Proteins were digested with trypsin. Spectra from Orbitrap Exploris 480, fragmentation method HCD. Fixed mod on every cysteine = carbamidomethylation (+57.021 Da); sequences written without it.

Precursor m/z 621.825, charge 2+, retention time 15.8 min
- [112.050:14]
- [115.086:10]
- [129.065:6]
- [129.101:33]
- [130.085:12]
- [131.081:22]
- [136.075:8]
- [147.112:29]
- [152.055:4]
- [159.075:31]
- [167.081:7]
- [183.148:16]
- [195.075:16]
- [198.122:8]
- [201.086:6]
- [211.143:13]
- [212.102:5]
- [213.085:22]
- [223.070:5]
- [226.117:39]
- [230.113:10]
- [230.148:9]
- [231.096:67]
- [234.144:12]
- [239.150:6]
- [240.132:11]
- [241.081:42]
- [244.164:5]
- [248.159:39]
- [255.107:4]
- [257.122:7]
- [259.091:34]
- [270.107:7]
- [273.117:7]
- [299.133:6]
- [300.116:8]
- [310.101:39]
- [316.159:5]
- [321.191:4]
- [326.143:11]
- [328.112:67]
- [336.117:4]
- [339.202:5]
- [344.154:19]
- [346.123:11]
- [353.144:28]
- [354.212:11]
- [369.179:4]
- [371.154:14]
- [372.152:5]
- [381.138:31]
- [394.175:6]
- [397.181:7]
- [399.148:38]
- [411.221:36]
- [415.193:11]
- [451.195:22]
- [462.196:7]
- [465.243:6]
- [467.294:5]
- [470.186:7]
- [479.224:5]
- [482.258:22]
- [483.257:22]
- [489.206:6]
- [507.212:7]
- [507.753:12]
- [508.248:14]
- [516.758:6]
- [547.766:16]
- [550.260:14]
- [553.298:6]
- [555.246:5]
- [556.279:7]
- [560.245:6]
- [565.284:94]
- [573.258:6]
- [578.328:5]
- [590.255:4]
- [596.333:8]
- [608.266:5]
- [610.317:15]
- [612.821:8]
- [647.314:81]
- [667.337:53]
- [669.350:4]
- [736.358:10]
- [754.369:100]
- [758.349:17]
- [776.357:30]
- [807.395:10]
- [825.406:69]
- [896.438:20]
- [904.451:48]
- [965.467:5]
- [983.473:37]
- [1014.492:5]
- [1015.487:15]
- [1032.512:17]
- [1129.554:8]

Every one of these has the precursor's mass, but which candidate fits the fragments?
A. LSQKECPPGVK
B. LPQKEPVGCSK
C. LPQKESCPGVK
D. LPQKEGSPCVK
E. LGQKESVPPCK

Chosen: B (LPQKEPVGCSK). Matched b and y ions by option: 3 for A, 16 for B, 12 for C, 12 for D and 3 for E.

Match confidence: 99%
Peak annotations:
- y1-H2O+, 129.101
- y1-NH3+, 130.085
- y1+, 147.112
- a2+, 183.148
- b2+, 211.143
- y2+, 234.144
- b3-H2O+, 321.191
- b3+, 339.202
- internal PQK, 354.212
- y3+, 394.175
- y4+, 451.195
- b4+, 467.294
- internal PQKE, 483.257
- y9-H2O++, 507.753
- y9-NH3++, 508.248
- y9++, 516.758
- y5+, 550.260
- y10-H2O++, 556.279
- y10++, 565.284
- b5-H2O+, 578.328
- b5+, 596.333
- precursor-H2O++, 612.821
- y6+, 647.314
- y7-H2O+, 758.349
- y7+, 776.357
- y8+, 904.451
- y9-H2O+, 1014.492
- y9-NH3+, 1015.487
- y9+, 1032.512
- y10+, 1129.554
Apparently also in the isolation window: EESAASGGAAYTK [z=2] - y2+ 248.159, b2+ 259.091, b3+ 346.123, y3+ 411.221, y4+ 482.258, y5+ 553.298, y6+ 610.317, y7+ 667.337, y8+ 754.369, y9+ 825.406, y10+ 896.438, y11+ 983.473